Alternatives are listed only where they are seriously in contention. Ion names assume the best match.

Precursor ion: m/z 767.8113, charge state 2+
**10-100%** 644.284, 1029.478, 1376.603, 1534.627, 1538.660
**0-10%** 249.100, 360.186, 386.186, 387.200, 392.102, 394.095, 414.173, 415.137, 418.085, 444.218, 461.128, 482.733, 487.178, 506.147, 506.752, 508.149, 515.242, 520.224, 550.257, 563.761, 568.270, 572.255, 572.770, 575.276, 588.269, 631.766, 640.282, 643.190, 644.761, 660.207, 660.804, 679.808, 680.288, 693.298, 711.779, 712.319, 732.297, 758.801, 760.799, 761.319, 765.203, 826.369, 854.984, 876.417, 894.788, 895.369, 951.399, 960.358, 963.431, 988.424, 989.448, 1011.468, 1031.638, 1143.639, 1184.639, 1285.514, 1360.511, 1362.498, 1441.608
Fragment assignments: y3 (387.200), y5 (575.276), y9 (1029.478), y9++ (515.242), y10++ (572.255), b3 (392.102), b4 (506.147), b8 (960.358), b12 (1360.511), y9-H2O (1011.468), y11-H2O (1285.514), b6-NH3 (643.190), precursor-H2O++ (758.801), precursor (1534.627)
Proposed peptides:
* C[Carbamidomethyl]AC[Carbamidomethyl]NPGYHSTPDR | leaning, 65%
Measured neutral mass: 1533.608 Da

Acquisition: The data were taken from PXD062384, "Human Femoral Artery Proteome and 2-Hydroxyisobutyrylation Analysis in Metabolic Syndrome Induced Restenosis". Taxonomy: Homo sapiens. Proteins were proteolysed with trypsin. Instrument: timsTOF Pro. Fragment peaks have been charge-reduced to 1+ wherever their charge could be determined.